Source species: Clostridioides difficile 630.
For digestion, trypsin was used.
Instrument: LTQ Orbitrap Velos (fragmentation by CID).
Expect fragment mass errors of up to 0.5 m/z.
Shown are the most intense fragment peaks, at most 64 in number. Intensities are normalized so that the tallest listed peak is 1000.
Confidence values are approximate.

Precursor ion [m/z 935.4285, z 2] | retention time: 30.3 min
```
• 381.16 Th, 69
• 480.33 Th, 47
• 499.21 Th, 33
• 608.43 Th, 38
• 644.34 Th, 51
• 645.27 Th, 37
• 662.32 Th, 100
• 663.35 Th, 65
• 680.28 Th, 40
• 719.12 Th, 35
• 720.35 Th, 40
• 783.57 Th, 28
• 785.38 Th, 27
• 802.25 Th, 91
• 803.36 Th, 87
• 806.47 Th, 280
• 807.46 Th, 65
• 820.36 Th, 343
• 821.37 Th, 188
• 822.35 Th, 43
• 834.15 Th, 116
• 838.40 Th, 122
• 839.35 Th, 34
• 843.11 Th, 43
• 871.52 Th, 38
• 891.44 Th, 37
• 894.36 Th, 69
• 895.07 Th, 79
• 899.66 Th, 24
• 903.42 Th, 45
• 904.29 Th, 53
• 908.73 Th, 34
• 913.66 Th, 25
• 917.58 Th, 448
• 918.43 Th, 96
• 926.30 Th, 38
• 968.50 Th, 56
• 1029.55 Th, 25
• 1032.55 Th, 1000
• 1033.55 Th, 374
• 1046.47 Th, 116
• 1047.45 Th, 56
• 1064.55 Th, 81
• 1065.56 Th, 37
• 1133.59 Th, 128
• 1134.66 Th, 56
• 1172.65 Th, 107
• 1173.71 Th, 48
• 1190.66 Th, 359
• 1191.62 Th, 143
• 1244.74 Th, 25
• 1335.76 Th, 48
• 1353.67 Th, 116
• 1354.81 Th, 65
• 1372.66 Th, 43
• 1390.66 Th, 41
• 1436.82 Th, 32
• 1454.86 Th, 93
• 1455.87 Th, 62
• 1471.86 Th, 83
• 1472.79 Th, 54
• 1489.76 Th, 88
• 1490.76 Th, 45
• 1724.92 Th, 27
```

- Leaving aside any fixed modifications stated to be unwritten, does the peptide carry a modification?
  Reportable modification: yes; oxidation on M16.

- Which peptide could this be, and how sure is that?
  ANTETYGTPEPTQVSM(ox)K, near certain

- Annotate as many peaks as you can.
  381.16 = y3 +SM(ox)K; 480.33 = y4 +V; 608.43 = y5 +Q; 806.47 = y7 +PT; 1032.55 = y9 +PE; 1133.59 = y10 +T; 1190.66 = y11 +G; 1353.67 = y12 +Y; 1454.86 = y13 +T; 843.11 = y15++ +TE; 680.28 = b6; 838.40 = b8 +GT; 1064.55 = b10 +PE; 1390.66 = b13 +PTQ; 1489.76 = b14 +V; 1172.65 = y11-H2O; 1335.76 = y12-H2O; 1436.82 = y13-H2O; 834.15 = y15-H2O++; 499.21 = b5-H2O; 662.32 = b6-H2O; 720.35 = b7-NH3; 820.36 = b8-H2O; 1046.47 = b10-H2O; 1372.66 = b13-H2O; 1471.86 = b14-H2O; 917.58 = b9-H2O or y8-H2O; 807.46 = y7 isotope; 839.35 = b8 isotope; 1033.55 = y9 isotope; 1065.56 = b10 isotope; 1134.66 = y10 isotope; 1173.71 = y11-H2O isotope; 1191.62 = y11 isotope; 1354.81 = y12 isotope; 1455.87 = y13 isotope; 1490.76 = b14 isotope